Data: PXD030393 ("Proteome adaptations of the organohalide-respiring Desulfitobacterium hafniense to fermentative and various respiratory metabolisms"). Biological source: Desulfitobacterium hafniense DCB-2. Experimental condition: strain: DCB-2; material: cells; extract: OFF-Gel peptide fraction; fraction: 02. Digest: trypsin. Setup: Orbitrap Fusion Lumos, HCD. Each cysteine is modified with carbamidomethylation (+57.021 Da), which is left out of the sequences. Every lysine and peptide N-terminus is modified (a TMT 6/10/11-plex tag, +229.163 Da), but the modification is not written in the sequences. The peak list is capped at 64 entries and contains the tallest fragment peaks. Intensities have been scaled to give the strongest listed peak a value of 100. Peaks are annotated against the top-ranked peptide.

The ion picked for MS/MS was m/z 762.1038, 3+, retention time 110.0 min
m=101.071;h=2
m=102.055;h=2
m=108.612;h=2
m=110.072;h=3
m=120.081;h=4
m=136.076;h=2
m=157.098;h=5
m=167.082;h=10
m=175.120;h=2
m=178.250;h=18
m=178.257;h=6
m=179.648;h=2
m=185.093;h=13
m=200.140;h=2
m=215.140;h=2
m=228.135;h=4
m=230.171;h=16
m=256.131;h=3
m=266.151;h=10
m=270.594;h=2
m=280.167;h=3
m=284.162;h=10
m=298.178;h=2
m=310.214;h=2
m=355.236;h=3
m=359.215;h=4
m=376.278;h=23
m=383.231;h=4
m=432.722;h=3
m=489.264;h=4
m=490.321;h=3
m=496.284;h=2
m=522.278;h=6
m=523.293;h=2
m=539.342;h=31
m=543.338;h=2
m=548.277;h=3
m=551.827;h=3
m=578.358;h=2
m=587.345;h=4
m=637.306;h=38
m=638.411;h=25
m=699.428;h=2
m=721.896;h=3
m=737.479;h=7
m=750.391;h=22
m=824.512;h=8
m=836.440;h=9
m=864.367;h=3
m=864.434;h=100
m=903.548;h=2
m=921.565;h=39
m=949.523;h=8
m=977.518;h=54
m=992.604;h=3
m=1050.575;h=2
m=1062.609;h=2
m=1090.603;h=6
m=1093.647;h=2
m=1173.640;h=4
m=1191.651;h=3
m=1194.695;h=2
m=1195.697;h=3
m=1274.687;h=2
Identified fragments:
* 376.278 = y1
* 539.342 = y2
* 638.411 = y3
* 737.479 = y4
* 824.512 = y5
* 921.565 = y6
* 992.604 = y7
* 1093.647 = y8
* 1194.695 = y9
* 359.215 = b1
* 522.278 = b2
* 637.306 = b3
* 750.391 = b4
* 864.434 = b5
* 977.518 = b6
* 1090.603 = b7
* 1191.651 = b8
* 903.548 = y6-H2O
* 1173.640 = b8-H2O
* 1274.687 = b9-H2O
* 836.440 = a5
* 949.523 = a6
* 1062.609 = a7
* 157.098 = internal PS-CO
* 167.082 = internal PS-H2O
* 185.093 = internal PS
* 200.140 = internal LN-CO
* 215.140 = internal IT
* 228.135 = internal LN
* 256.131 = internal APS
* 266.151 = internal PSV-H2O
* 284.162 = internal PSV
* 383.231 = internal PSVV
* 102.055 = imm(E)
* 136.076 = imm(Y)
* 230.171 = whole tag
* 1195.697 = y9 isotope
Possible identities:
#1 EYDLNLITTAPSVVYK: 0.99
PTMs: only the fixed ones | Formula: C100[13C]8H172N20[15N]2O31 | Theoretical neutral mass: 2283.2768 Da | Backbone bonds with an ion: 15 of 15 | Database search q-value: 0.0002 | Source protein: Elongation factor 4 (lepA, B8FUP2) | Protein positions: 362-377 | Organism: Desulfitobacterium hafniense | Observed mass: 2283.290 Da | Residues the ladder does not order: none